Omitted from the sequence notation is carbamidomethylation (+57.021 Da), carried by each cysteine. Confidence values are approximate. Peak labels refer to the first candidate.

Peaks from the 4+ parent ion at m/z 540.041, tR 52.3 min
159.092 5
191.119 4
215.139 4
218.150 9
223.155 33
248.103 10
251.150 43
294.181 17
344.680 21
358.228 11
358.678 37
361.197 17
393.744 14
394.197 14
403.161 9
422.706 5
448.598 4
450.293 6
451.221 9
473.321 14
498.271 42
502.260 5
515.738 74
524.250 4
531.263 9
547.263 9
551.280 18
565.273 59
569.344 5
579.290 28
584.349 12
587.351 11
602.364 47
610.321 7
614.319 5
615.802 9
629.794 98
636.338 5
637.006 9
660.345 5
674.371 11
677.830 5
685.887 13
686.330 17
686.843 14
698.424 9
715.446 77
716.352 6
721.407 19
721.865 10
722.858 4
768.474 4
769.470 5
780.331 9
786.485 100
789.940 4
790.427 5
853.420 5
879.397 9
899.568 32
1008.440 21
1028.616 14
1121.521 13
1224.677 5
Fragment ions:
  218.150 y(2)
  473.321 y(4)
  602.364 y(5)
  715.446 y(6)
  358.228 y(6)^2
  786.485 y(7)
  393.744 y(7)^2
  899.568 y(8)
  450.293 y(8)^2
  1028.616 y(9)
  685.887 y(13)^2
  721.407 y(14)^2
  789.940 y(15)^2
  636.338 y(18)^3
  251.150 b(2)
  579.290 b(5)
  716.352 b(6)
  358.678 b(6)^2
  394.197 b(7)^2
  422.706 b(8)^2
  451.221 b(9)^2
  515.738 b(10)^2
  565.273 b(11)^2
  629.794 b(12)^2
  686.330 b(13)^2
  721.865 b(14)^2
  614.319 b(17)^3
  584.349 y(5)-H2O
  698.424 y(6)-NH3
  768.474 y(7)-H2O
  769.470 y(7)-NH3
  677.830 b(13)-NH3^2
  223.155 a(2)
Suggested sequence: HLAQEHAGGEVELAIERVAK
Confidence in the match: 99%
Alternative assignments: none
Elemental formula: C93H153N29O30
Calculated mass: 2156.1338 Da
Intensity explained: 72%
Protein's organism: Homo sapiens
Precursor neutral mass: 2156.135 Da
Stretches of unproven order: H1-L2, A3-E5, A19-K20

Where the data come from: The sample originates from Homo sapiens. Sample details: strain: U2OS; treatment: hydroxyurea; time: 2 h; extract: His10-SUMO-2 conjugate purification (denaturing). Protease: trypsin. Tandem mass spectra were obtained by HCD.